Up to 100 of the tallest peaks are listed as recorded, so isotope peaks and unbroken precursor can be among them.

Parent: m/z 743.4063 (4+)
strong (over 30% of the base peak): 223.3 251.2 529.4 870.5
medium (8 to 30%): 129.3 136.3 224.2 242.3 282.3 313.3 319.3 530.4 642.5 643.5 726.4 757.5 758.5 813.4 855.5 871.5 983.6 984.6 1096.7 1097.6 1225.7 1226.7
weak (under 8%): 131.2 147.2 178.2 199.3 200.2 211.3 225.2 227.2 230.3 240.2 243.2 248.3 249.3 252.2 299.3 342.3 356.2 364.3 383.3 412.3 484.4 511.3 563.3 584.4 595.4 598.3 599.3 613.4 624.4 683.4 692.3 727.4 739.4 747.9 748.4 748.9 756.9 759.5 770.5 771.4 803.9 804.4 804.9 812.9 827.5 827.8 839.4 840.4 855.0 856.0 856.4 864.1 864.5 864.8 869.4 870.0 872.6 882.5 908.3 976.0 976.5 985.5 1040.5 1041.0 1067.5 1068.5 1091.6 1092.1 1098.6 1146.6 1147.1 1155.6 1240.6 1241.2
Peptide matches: {"SYLQAVQTEKNPEEKEIIIDLPLATK": "99%"}
Molecular formula: C133H220N32O44
Error: -0.0 ppm
Cleavages seen: 14 of 25
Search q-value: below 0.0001
Protein: Photosystem I reaction center subunit III (Tery_1634, Q115B4)
Position in protein: 105-130
Protein's organism: Trichodesmium erythraeum
Measured neutral mass: 2969.596 Da
Order not fixed by the main ion series: S1-Y2, Q4-A5, V6-N11, P12-K15, P22-L23
Explained peaks: 223.3 -> a2 | 529.4 -> y5 | 870.5 -> y8 | 251.2 -> b2 | 757.5 -> y7 | 983.6 -> y9 | 642.5 -> y6 | 984.6 -> y9 isotope | 871.5 -> y8 isotope | 1096.7 -> y10 | 758.5 -> y7 isotope | 530.4 -> y5 isotope | 1097.6 -> y10 isotope | 1225.7 -> y11 | 136.3 -> Y immonium | 319.3 -> y3 | 1226.7 -> y11 isotope | 282.3 -> b5 2+ | 643.5 -> y6 isotope | 248.3 -> y2 | 624.4 -> y6-H2O | 364.3 -> b3 | 563.3 -> b5 | 147.2 -> y1 | 855.0 -> y15 2+

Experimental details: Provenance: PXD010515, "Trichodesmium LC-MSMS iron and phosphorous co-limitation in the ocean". The sample was obtained from Trichodesmium erythraeum IMS101. Sample details: strain: IMS101. Enzyme: trypsin. Acquisition instrument: Orbitrap Fusion. The fragment scans are low resolution (about ±0.5 m/z).